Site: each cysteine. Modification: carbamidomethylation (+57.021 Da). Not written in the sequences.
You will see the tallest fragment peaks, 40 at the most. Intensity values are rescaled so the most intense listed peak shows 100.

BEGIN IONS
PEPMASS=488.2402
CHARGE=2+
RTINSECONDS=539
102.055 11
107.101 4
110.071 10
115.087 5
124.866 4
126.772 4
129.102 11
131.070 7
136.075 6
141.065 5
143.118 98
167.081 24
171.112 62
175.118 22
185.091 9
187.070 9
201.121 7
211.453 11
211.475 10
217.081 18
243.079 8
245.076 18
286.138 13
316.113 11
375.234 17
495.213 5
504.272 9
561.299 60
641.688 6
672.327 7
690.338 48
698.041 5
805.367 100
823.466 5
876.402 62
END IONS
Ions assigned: 175.12 -> y1 +R; 375.23 -> y3 +SL; 504.27 -> y4 +E; 561.30 -> y5 +G; 690.34 -> y6 +E; 805.37 -> y7 +D; 876.40 -> y8 +A; 171.11 -> b2 +VA; 286.14 -> b3 +D; 672.33 -> y6-H2O; 143.12 -> a2; 187.07 -> AD internal; 201.12 -> SL internal; 217.08 -> ES internal; 245.08 -> DE internal; 316.11 -> ADE internal; 102.06 -> imm(E)
Suggested sequence: VADEGESLR
How sure: near certain, 99%
Modifications: none | Elemental formula: C39H66N12O17 | Monoisotopic mass: 974.4669 Da | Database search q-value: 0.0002 | Source protein: Eukaryotic translation initiation factor 4 gamma 3 (Eif4g3, Q80XI3) | Order not shown by the fragments: S7-L8

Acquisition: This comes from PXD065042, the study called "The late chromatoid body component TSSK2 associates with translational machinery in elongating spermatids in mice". The material is from Mus musculus. Recorded for this sample: strain: C57BL/6; material: testis lysate; treatment: anti-TSSK2 immunoprecipitation; extract: co-immunoprecipitation on Protein G beads. Enzyme: trypsin. Setup: Q Exactive HF, HCD.